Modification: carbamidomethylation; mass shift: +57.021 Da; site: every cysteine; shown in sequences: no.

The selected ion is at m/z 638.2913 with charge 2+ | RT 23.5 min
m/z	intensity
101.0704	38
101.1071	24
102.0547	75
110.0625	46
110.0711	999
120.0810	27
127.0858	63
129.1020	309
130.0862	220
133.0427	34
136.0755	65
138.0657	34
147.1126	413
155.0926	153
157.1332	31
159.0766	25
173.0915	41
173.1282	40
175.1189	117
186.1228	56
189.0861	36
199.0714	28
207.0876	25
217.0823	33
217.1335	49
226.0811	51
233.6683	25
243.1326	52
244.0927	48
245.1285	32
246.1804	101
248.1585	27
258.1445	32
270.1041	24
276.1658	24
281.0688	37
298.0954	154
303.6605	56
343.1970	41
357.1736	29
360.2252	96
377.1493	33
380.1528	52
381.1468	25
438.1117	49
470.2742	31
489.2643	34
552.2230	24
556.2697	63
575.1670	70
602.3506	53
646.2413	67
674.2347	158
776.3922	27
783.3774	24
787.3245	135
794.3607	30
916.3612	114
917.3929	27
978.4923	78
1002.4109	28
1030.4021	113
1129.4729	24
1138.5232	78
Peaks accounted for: y1 +K at 147.1126 | y2 +V at 246.1804 | y3 +N at 360.2252 | y4 +E at 489.2643 | y5 +L at 602.3506 | y8 +NM(diox)V at 978.4923 | y9 +C at 1138.5232 | b2 +HC at 298.0954 | b4 +NM(diox) at 575.1670 | b5 +V at 674.2347 | b6 +L at 787.3245 | b7 +E at 916.3612 | b8 +N at 1030.4021 | b9 +V at 1129.4729 | y1-H2O at 129.1020 | y1-NH3 at 130.0862 | y3-NH3 at 343.1970 | a2 at 270.1041 | a5 at 646.2413 | a8 at 1002.4109 | internal-EN-H2O at 226.0811 | internal-LE at 243.1326 | internal-EN at 244.0927 | internal-LEN at 357.1736 | internal-NM(diox)V at 377.1493 | internal-CNM(diox) at 438.1117 | Imm-K at 101.1071 | Imm-E at 102.0547 | Imm-H at 110.0711 | Imm-C(cam) at 133.0427
Proposed sequence: HCNM(diox)VLENVK
Confidence: 90%
Precursor error: -5.2 ppm
Intensity explained: 72%
Bonds covered: 8 of 9
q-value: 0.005
Residues the ladder does not order: N3-M4

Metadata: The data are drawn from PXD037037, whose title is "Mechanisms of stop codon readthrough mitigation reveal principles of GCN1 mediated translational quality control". Species in the dataset: Caenorhabditis elegans and Homo sapiens. Enzymatic digestion was performed using trypsin. Spectra were recorded on Q Exactive HF using HCD fragmentation.